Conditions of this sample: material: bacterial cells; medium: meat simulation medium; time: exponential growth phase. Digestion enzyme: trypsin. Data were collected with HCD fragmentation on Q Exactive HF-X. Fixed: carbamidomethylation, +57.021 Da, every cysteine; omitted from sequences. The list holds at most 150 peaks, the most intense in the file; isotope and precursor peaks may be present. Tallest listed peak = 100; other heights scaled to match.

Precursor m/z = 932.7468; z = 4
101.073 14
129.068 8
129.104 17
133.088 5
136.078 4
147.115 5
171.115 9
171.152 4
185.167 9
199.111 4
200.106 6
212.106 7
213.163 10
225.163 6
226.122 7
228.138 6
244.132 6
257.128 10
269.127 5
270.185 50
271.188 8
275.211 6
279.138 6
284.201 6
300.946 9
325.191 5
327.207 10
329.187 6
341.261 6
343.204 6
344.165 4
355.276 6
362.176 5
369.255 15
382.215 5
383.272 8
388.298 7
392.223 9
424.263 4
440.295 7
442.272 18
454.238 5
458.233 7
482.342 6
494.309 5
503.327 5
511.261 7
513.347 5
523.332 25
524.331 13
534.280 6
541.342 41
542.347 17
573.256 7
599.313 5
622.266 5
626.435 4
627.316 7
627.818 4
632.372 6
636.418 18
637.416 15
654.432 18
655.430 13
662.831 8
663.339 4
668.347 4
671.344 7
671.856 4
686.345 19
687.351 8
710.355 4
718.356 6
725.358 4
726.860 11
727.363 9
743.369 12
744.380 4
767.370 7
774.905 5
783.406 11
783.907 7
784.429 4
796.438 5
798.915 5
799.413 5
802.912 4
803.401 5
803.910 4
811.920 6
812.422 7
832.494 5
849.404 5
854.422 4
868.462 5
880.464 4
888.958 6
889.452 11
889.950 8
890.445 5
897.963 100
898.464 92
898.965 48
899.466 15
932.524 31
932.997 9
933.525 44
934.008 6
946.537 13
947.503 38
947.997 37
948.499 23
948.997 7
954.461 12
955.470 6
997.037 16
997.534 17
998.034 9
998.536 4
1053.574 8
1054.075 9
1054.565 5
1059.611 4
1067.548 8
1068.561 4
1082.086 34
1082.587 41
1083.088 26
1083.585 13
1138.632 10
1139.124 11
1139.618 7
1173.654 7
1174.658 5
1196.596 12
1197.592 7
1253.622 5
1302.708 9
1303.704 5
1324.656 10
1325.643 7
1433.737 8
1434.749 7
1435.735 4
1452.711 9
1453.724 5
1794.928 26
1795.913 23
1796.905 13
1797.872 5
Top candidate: DKVDDLGPNLEGAQLGLVVPTYMENINSIEDLKK, probability 99%
Share of listed intensity explained: 70%
Cleavages seen: 29 of 33
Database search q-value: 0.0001
Observed mass: 3726.958 Da
Assigned peaks: 101.073 = immonium Q | 129.068 = int(GA) | 129.104 = y1-H2O | 136.078 = immonium Y | 147.115 = y1 | 171.115 = int(LG) | 185.167 = int(LV-CO) | 199.111 = int(PT) | 200.106 = int(AQ) | 212.106 = int(PN) | 213.163 = int(LV) | 226.122 = b2-H2O | 228.138 = int(NL) | 244.132 = b2 | 257.128 = int(GAQ) | 269.127 = int(GPN) | 270.185 = int(GLV) | 271.188 = int(GLV) iso1 | 275.211 = y2 | 284.201 = int(LGL) | 325.191 = b3-H2O | 343.204 = b3 | 344.165 = int(PTY-H2O) | 362.176 = int(PTY) | 369.255 = int(GLVV) | 382.215 = int(LGPN) | 383.272 = int(LGLV) | 388.298 = y3 | 454.238 = int(PNLE) | 458.233 = b4 | 503.327 = y4 | 511.261 = int(PNLEG) | 534.280 = b10 2+ | 573.256 = b5 | 622.266 = int(PTYME) | 627.316 = b12 2+ | 627.818 = b12 2+ iso1 | 632.372 = y5 | 662.831 = b13 2+ | 686.345 = b6 | 687.351 = b6 iso1 | 718.356 = b14-NH3 2+ | 725.358 = b7-H2O | 726.860 = b14 2+ | 727.363 = b14 2+ iso1 | 743.369 = b7 | 783.406 = b15 2+ | 783.907 = b15 2+ iso1 | 798.915 = y13 2+ | 799.413 = y13 2+ iso1 | 802.912 = b16-H2O 2+ | 803.401 = b16-NH3 2+ | 803.910 = b16-NH3 2+ iso1 | 811.920 = b16 2+ | 812.422 = b16 2+ iso1 | 832.494 = y7 | 868.462 = b17 2+ | 888.958 = y15-H2O 2+ | 889.452 = y15-NH3 2+ | 889.950 = y15-NH3 2+ iso1 | 890.445 = y15-NH3 2+ iso2 | 897.963 = y15 2+ | 898.464 = y15 2+ iso1 | 898.965 = y15 2+ iso2 | 899.466 = y15 2+ iso3 | 946.537 = y8 | 947.503 = y16 2+ | 947.997 = y16 2+ iso1 | 948.499 = y16 2+ iso2 | 948.997 = y16 2+ iso3 | 954.461 = b9 | 955.470 = b9 iso1 | 997.037 = y17 2+ | 997.534 = y17 2+ iso1 | 998.034 = y17 2+ iso2 | 998.536 = y17 2+ iso3 | 1053.574 = y18 2+ | 1054.075 = y18 2+ iso1 | 1059.611 = y9 | 1067.548 = b10 | 1082.086 = y19 2+ | 1082.587 = y19 2+ iso1 | 1083.088 = y19 2+ iso2 | 1083.585 = y19 2+ iso3 | 1138.632 = y20 2+ | 1173.654 = y10 | 1174.658 = y10 iso1 | 1196.596 = b11 | 1197.592 = b11 iso1 | 1253.622 = b12 | 1302.708 = y11 | 1303.704 = y11 iso1 | 1324.656 = b13 | 1433.737 = y12 | 1434.749 = y12 iso1 | 1452.711 = b14 | 1453.724 = b14 iso1 | 1794.928 = y15